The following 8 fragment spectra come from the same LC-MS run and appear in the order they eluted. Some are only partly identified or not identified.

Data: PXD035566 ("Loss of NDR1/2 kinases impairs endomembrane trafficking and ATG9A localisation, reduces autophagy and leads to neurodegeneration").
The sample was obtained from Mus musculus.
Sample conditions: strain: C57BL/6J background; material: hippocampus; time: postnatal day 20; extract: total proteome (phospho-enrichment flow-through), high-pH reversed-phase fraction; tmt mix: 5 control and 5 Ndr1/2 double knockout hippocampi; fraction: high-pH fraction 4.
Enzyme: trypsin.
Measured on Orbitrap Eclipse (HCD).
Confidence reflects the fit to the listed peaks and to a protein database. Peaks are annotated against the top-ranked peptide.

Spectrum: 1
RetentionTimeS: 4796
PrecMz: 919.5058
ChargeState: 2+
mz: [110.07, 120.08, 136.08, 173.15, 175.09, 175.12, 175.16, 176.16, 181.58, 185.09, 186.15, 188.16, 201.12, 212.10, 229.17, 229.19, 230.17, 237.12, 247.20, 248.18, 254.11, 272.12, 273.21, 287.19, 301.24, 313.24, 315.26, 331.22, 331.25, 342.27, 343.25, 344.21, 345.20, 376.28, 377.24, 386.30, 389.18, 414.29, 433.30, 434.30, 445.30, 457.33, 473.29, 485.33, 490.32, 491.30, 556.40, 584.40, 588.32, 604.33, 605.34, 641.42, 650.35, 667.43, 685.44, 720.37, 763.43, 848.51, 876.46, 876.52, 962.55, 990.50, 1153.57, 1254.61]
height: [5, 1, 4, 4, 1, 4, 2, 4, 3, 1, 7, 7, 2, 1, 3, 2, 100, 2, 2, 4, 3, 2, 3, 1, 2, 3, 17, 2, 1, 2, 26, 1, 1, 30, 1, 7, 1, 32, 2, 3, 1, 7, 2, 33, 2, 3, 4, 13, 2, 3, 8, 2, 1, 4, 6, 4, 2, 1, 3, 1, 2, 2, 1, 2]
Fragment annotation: 376.28 = y(1) +K[+229.1629], 491.30 = y(2) +N[+0.9840], 605.34 = y(3) +N, 720.37 = y(4) +D, 876.46 = y(6) +GV, 990.50 = y(7) +N, 1153.57 = y(8) +Y, 1254.61 = y(9) +T, 343.25 = b(1) +[+229.1629]-L, 414.29 = b(2) +A, 485.33 = b(3) +A, 584.40 = b(4) +V, 685.44 = b(5) +T, 848.51 = b(6) +Y, 962.55 = b(7) +N, 473.29 = y(2)-H2O, 588.32 = y(3)-NH3, 667.43 = b(5)-H2O, 315.26 = a(1), 386.30 = a(2), 457.33 = a(3), 556.40 = a(4), 201.12 = internal VT, 272.12 = internal GVD, 136.08 = imm. Y, 230.17 = tag ion
Best match: [+229.1629]-LAAVTYNGVDNN[+0.9840]K[+229.1629]
Confidence: 0.70
Other contenders: [+229.1629]-LAAVTYNGVDN[+0.9840]NK[+229.1629] 0.30
Too few site-determining ions to place the modification firmly.
Observed mass: 1836.997 Da

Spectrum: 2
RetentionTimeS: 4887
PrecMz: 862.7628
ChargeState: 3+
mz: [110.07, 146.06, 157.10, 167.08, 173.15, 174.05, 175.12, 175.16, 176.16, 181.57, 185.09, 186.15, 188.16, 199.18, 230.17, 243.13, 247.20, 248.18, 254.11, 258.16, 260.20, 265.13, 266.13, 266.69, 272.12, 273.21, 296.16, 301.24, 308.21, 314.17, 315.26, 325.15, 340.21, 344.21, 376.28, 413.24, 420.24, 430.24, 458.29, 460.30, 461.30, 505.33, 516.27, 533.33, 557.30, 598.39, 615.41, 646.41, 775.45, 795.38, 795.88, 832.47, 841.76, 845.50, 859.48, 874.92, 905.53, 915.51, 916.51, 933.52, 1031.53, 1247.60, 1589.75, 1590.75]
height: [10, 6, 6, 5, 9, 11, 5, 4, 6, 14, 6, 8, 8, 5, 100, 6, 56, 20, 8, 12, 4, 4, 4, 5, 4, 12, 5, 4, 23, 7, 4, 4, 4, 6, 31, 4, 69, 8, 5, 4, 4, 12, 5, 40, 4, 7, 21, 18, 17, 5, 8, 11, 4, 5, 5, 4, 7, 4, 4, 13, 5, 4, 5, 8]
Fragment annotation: 376.28 = y(1) +K[+229.1629], 266.69 = y(2)^2 +R, 340.21 = y(3)^2 +M[+15.9949], 420.24 = b(1) +[+229.1629]-W[+3.9949], 533.33 = b(2) +L, 646.41 = b(3) +L, 775.45 = b(4) +E, 832.47 = b(5) +G, 933.52 = b(6) +T, 615.41 = y(3)-CH4SO, 308.21 = y(3)-CH4SO^2, 859.48 = y(5)-CH4SO, 1031.53 = y(7)-CH4SO, 1247.60 = y(9)-CH4SO, 1589.75 = y(13)-CH4SO, 915.51 = b(6)-H2O, 505.33 = a(2), 905.53 = a(6), 254.11 = internal PSS-H2O, 272.12 = internal PSS, 413.24 = internal LLEG, 230.17 = tag ion, 916.51 = b(6)-H2O 13C, 1590.75 = y(13)-CH4SO 13C
Best match: [+229.1629]-W[+3.9949]LLEGTPSSASEGDEDM[+15.9949]RK[+229.1629]
Confidence: 0.90
Monoisotopic mass: 2585.2685 Da
Matched intensity: 58%
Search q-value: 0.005
Observed mass: 2585.267 Da

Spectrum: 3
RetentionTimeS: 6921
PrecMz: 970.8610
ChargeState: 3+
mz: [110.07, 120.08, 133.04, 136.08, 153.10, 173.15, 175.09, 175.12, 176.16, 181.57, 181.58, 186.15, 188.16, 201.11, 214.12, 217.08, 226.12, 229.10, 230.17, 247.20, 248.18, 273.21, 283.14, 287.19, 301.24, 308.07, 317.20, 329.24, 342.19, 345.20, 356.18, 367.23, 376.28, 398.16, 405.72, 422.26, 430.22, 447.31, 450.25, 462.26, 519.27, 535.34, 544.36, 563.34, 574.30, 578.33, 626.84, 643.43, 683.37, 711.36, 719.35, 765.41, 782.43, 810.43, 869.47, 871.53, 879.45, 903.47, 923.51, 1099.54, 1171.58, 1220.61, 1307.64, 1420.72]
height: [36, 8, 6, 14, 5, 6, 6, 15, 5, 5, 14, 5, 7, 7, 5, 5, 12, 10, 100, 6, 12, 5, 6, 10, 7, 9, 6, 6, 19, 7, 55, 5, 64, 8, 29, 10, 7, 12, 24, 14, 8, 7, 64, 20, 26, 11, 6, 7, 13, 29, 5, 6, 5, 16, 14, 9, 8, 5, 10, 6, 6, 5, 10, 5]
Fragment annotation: 376.28 = y(1) +K[+229.1629], 447.31 = y(2) +A, 544.36 = y(3) +P, 643.43 = y(4) +V, 871.53 = y(6) +PM, 345.20 = b(1) +[+229.1629]-D, 574.30 = b(4) +ATG, 711.36 = b(5) +H, 356.18 = b(5)^2, 810.43 = b(6) +V, 405.72 = b(6)^2, 923.51 = b(7) +L, 462.26 = b(7)^2, 626.84 = b(10)^2 +LTD, 317.20 = a(1), 683.37 = a(5), 782.43 = a(6), 201.11 = internal PM-CO, 217.08 = internal TD, 229.10 = internal PM, 110.07 = imm. H, 230.17 = tag ion
Best match: [+229.1629]-DATGHVLLTDSELSLQEPMVPAK[+229.1629] selected as M+1
Confidence: 0.99
Monoisotopic mass: 2908.5622 Da
Matched intensity: 59%
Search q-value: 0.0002
Observed mass: 2909.561 Da (M+1 peak)

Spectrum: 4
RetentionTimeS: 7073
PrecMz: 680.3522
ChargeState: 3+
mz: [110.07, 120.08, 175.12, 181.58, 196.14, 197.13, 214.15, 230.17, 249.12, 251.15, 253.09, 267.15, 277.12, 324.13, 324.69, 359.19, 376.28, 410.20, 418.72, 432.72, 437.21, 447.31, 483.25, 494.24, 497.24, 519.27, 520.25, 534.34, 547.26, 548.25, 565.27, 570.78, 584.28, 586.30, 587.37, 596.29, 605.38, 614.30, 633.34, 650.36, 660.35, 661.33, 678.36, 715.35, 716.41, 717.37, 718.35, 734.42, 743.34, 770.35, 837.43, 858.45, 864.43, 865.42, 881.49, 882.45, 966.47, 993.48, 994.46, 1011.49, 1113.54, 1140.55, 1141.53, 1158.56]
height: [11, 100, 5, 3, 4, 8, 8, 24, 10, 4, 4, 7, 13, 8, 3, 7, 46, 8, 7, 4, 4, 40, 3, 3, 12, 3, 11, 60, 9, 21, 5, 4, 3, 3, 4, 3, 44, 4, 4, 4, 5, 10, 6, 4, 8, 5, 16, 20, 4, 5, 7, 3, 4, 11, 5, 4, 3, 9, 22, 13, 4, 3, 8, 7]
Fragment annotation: 376.28 = y(1) +K[+229.1629], 447.31 = y(2) +A, 534.34 = y(3) +S, 605.38 = y(4) +A, 734.42 = y(5) +E, 881.49 = y(6) +F, 565.27 = b(5), 678.36 = b(6) +L, 882.45 = b(8) +GF, 1011.49 = b(9) +E, 1158.56 = b(10) +F, 587.37 = y(4)-H2O, 716.41 = y(5)-H2O, 410.20 = b(4)-H2O, 547.26 = b(5)-H2O, 548.25 = b(5)-NH3, 660.35 = b(6)-H2O, 661.33 = b(6)-NH3, 717.37 = b(7)-H2O, 718.35 = b(7)-NH3, 359.19 = b(7)-H2O^2, 864.43 = b(8)-H2O, 865.42 = b(8)-NH3, 432.72 = b(8)-H2O^2, 993.48 = b(9)-H2O, 994.46 = b(9)-NH3, 497.24 = b(9)-H2O^2, 1140.55 = b(10)-H2O, 1141.53 = b(10)-NH3, 570.78 = b(10)-H2O^2, 214.15 = a(2), 650.36 = a(6), 249.12 = internal FE-CO, 251.15 = internal HL, 253.09 = internal DH, 277.12 = internal FE, 324.13 = internal ADH, 437.21 = internal LADH, 110.07 = imm. H, 120.08 = imm. F, 230.17 = tag ion
Best match: QLADHLGFEFFEASAK[+229.1629]
Confidence: 0.99
Monoisotopic mass: 2038.0363 Da
Matched intensity: 85%
Observed mass: 2038.035 Da

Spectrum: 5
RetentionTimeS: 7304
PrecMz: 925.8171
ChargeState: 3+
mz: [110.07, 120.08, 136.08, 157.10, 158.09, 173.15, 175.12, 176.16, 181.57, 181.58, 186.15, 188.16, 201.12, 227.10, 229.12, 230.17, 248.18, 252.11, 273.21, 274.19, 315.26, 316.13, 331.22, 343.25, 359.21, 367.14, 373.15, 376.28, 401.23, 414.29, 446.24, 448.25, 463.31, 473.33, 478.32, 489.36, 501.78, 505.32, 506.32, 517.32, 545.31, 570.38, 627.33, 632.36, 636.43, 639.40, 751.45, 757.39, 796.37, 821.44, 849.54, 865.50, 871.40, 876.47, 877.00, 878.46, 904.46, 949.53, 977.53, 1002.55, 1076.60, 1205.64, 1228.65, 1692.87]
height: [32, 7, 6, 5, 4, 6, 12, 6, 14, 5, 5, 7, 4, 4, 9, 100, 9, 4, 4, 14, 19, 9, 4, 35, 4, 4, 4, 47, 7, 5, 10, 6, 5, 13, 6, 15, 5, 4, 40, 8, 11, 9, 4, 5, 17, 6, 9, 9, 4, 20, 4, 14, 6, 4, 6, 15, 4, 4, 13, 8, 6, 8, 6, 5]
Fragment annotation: 376.28 = y(1) +K[+229.1629], 489.36 = y(2) +L, 636.43 = y(3) +F, 751.45 = y(4) +D, 865.50 = y(5) +N, 1002.55 = y(6) +H, 501.78 = y(6)^2, 1228.65 = y(8) +PE, 343.25 = b(1) +[+229.1629]-L, 506.32 = b(2) +Y, 821.44 = b(4) +PW[+31.9898], 878.46 = b(5) +G, 977.53 = b(6) +V, 1076.60 = b(7) +V, 1205.64 = b(8) +E, 315.26 = a(1), 478.32 = a(2), 949.53 = a(6), 157.10 = internal GV, 201.12 = internal VE-CO, 227.10 = internal PE, 229.12 = internal VE, 252.11 = internal HN, 316.13 = internal PW[+31.9898], 367.14 = internal HND, 373.15 = internal PW[+31.9898]G, 110.07 = imm. H, 120.08 = imm. F, 136.08 = imm. Y, 230.17 = tag ion
Best match: [+229.1629]-LYPW[+31.9898]GVVEVENPEHNDFLK[+229.1629]
Confidence: 0.90
Monoisotopic mass: 2774.4321 Da
Matched intensity: 68%
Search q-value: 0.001
Observed mass: 2774.429 Da

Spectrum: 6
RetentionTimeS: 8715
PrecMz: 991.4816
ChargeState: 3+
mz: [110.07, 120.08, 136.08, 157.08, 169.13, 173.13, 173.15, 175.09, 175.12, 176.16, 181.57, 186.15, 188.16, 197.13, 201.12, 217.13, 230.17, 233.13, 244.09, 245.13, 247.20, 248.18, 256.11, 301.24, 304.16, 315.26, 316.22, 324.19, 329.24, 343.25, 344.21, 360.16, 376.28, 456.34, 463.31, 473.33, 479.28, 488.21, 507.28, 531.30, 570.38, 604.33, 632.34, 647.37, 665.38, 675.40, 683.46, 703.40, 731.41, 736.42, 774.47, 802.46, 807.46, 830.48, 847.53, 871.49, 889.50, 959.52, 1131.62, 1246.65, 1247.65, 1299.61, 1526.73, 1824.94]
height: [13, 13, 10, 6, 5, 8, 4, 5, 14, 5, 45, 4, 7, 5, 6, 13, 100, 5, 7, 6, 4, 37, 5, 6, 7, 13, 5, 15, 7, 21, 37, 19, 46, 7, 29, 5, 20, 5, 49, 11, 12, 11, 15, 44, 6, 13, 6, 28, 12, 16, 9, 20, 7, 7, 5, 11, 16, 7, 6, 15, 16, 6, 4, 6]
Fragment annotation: 376.28 = y(1) +K[+229.1629], 463.31 = y(2) +S, 344.21 = b(1) +[+229.1629]-N, 507.28 = b(2) +Y, 604.33 = b(3) +P, 703.40 = b(4) +V, 802.46 = b(5) +V, 889.50 = b(6) +S, 1131.62 = b(8) +IE, 1246.65 = b(9) +D, 871.49 = b(6)-H2O, 316.22 = a(1), 479.28 = a(2), 675.40 = a(4), 774.47 = a(5), 360.16 = internal DPF, 488.21 = internal PFDQ, 120.08 = imm. F, 136.08 = imm. Y, 230.17 = tag ion, 1247.65 = b(9) 13C
Best match: [+229.1629]-NYPVVSIEDPFDQDDWAAW[+31.9898]SK[+229.1629]
Confidence: 0.40
Other contenders: [+229.1629]-NYPVVSIEDPFDQDDW[+31.9898]AAWSK[+229.1629] 0.40; other 0.20
Too few site-determining ions to place the modification firmly.
Observed mass: 2971.423 Da

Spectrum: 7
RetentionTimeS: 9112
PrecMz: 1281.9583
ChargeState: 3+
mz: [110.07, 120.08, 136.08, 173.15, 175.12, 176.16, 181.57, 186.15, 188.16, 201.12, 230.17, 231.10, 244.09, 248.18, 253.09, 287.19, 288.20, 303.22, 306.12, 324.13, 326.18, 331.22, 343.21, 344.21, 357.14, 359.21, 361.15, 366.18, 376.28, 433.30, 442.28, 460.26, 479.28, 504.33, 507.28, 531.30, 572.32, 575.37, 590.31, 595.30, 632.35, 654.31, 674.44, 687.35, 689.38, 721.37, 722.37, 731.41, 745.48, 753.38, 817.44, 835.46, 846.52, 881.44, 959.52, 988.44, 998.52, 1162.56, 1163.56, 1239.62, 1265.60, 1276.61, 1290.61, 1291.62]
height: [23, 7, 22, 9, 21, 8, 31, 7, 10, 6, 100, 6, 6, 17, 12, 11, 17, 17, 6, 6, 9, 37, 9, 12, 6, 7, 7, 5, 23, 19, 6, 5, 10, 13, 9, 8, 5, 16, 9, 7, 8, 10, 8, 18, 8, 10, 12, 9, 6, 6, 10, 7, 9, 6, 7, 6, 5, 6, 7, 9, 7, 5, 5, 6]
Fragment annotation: 175.12 = y(1) +R, 343.21 = y(3) +PA, 442.28 = y(4) +V, 344.21 = b(1) +[+229.1629]-N, 507.28 = b(2) +Y, 654.31 = b(3) +M[+15.9949], 753.38 = b(4) +V, 881.44 = b(5) +Q, 326.18 = y(3)-NH3, 590.31 = b(3)-CH4SO, 689.38 = b(4)-CH4SO, 817.44 = b(5)-CH4SO, 1162.56 = b(8)-CH4SO, 1290.61 = b(9)-CH4SO, 1276.61 = b(19)-NH3^2, 479.28 = a(2), 324.13 = internal HDA, 361.15 = internal VTC[+57.0215], 366.18 = internal IHD, 110.07 = imm. H, 120.08 = imm. F, 136.08 = imm. Y, 230.17 = tag ion, 1163.56 = b(8)-CH4SO 13C, 1291.62 = b(9)-CH4SO 13C
Best match: [+229.1629]-NYM[+15.9949]VQTEDQYIFIHDALLEAVTC[+57.0215]GNTEVPAR selected as M+1
Confidence: 0.90
Monoisotopic mass: 3841.8494 Da
Matched intensity: 43%
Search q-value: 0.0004
Observed mass: 3842.853 Da (M+1 peak)

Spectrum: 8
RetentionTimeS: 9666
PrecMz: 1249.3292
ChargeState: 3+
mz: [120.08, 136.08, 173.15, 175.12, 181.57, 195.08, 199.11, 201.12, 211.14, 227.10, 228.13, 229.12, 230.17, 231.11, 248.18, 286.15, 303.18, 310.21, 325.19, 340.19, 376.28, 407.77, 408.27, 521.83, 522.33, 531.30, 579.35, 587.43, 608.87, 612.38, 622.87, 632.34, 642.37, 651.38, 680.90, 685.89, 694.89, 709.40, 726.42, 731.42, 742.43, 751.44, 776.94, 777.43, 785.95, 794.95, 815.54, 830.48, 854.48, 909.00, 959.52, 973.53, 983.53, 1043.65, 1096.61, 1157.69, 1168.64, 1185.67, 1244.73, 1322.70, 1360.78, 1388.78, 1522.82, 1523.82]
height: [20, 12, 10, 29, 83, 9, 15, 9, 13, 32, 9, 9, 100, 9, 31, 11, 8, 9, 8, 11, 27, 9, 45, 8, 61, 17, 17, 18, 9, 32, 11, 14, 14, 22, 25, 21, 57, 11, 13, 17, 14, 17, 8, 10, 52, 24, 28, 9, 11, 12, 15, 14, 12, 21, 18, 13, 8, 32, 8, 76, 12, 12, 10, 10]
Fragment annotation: 175.12 = y(1) +R, 303.18 = y(2) +Q, 612.38 = y(5) +PLV, 726.42 = y(6) +N, 854.48 = y(7) +Q, 983.53 = y(8) +Q[+0.9840], 1096.61 = y(9) +L, 1322.70 = y(11) +PE, 1522.82 = y(13) +SL, 587.43 = b(1) +[+229.1629]-K[+229.1629], 815.54 = b(3) +LD, 408.27 = b(3)^2, 1043.65 = b(5) +LD, 522.33 = b(5)^2, 1157.69 = b(6) +N, 579.35 = b(6)^2, 1244.73 = b(7) +S, 622.87 = b(7)^2, 651.38 = b(8)^2 +G, 1388.78 = b(9) +S, 694.89 = b(9)^2, 751.44 = b(10)^2 +L, 794.95 = b(11)^2 +S, 909.00 = b(13)^2 +VE, 973.53 = b(14)^2 +E, 286.15 = y(2)-NH3, 709.40 = y(6)-NH3, 642.37 = b(8)-H2O^2, 685.89 = b(9)-H2O^2, 742.43 = b(10)-H2O^2, 785.95 = b(11)-H2O^2, 1360.78 = a(9), 199.11 = internal PE-CO, 201.12 = internal SL, 211.14 = internal LP, 227.10 = internal PE, 228.13 = internal VQ, 229.12 = internal LD, 310.21 = internal PLV, 325.19 = internal NPL, 340.19 = internal LPE, 120.08 = imm. F, 230.17 = tag ion, 1523.82 = y(13) 13C
Best match: [+229.1629]-K[+229.1629]LDLDNSGSLSVEEFMSLPELQ[+0.9840]QNPLVQR
Confidence: 0.90
Other contenders: [+229.1629]-K[+229.1629]LDLDNSGSLSVEEFMSLPELQQ[+0.9840]NPLVQR 0.05
Too few site-determining ions to place the modification firmly.
Monoisotopic mass: 3744.9650 Da
Matched intensity: 73%
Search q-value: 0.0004
Observed mass: 3744.966 Da